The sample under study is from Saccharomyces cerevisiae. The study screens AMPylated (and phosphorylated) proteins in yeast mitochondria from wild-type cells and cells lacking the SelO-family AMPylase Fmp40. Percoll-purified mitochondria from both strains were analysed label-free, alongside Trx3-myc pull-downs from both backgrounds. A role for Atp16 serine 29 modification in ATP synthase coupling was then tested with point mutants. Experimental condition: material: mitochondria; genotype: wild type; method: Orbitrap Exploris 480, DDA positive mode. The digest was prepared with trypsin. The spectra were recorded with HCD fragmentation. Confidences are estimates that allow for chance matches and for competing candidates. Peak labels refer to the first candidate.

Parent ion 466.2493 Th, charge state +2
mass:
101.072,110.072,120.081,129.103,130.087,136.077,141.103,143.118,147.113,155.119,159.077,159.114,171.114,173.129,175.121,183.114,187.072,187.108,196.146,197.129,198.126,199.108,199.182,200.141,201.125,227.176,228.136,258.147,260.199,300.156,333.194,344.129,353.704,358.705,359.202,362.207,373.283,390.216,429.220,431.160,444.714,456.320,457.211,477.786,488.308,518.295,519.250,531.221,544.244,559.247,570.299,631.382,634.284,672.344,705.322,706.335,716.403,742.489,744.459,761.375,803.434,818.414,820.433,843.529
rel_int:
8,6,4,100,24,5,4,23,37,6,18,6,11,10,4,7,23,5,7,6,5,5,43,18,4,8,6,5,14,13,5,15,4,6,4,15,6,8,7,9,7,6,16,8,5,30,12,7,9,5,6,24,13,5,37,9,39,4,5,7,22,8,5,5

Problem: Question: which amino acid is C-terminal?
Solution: Lysine (K)

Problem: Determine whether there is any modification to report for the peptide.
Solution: Yes, report deamidation on N4.

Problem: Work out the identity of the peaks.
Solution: 129.103 [y1-H2O], 130.087 [y1-NH3], 147.113 [y1], 199.182 [a2], 227.176 [b2], 300.156 [internal-IAN(+0.98)], 333.194 [y2], 390.216 [y3], 634.284 [y5], 705.322 [y6], 818.414 [y7]

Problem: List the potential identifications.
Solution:
1) IIAN(+0.98)EGWK 0.99

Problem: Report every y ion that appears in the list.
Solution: y1, y2, y3, y5, y6 and y7.

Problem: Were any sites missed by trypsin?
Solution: No.

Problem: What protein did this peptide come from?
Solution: Mitochondrial phosphate carrier protein 2 (PIC2, P40035), residues 63 to 70.